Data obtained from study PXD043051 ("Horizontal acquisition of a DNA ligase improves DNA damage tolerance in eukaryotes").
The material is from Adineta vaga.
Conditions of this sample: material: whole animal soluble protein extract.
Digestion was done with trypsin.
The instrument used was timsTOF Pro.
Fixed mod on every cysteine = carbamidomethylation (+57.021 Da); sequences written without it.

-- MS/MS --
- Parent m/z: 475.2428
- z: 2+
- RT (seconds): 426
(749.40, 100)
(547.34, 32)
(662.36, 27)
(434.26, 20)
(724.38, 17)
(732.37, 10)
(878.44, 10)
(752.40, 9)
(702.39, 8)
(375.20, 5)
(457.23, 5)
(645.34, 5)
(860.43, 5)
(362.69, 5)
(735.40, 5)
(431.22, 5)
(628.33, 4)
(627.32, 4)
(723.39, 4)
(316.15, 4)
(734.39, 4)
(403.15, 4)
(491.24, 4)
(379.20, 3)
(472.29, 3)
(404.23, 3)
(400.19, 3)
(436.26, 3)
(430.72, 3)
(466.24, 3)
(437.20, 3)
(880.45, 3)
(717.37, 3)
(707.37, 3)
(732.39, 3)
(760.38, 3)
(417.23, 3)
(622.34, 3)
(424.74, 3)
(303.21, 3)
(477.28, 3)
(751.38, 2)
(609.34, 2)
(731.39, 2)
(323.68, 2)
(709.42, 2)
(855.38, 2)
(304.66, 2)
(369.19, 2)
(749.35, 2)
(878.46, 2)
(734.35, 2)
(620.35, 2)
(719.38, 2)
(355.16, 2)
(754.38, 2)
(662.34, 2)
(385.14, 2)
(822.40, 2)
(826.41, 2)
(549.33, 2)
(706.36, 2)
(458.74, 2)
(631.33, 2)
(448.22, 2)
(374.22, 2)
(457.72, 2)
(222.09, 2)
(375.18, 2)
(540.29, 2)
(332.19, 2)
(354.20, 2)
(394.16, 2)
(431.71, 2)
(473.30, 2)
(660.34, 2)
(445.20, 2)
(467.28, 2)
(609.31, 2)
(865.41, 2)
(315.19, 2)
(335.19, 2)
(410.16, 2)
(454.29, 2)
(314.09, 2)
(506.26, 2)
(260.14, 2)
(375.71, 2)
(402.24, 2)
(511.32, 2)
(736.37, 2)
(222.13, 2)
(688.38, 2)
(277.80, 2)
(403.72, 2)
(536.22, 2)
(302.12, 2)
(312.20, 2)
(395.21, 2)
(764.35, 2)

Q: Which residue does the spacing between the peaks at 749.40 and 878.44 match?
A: Observed 129.04, residue mass 129.04, matched to glutamate (E).

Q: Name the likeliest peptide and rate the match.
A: AESDIMKR (very high)

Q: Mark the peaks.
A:
749.40 y6
547.34 y4
662.36 y5
434.26 y3
732.37 y6-NH3
878.44 y7
375.20 y6 2+
645.34 y5-NH3
860.43 y7-H2O
316.15 SDI internal
403.15 b4
430.72 y7-H2O 2+
466.24 p-H2O 2+
417.23 y3-NH3
303.21 y2
731.39 y6-H2O
385.14 b4-H2O
260.14 MK internal

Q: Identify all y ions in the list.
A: y2, y3, y4, y5, y6 and y7.

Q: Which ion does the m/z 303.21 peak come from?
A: That's y2 at m/z 303.21, in other words the last 2 residues (KR), charge 1+.

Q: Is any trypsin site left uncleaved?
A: Uncut after K7; total 1.

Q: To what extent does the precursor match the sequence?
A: With a calculated m/z of 475.2422, the error comes to +1.2 ppm.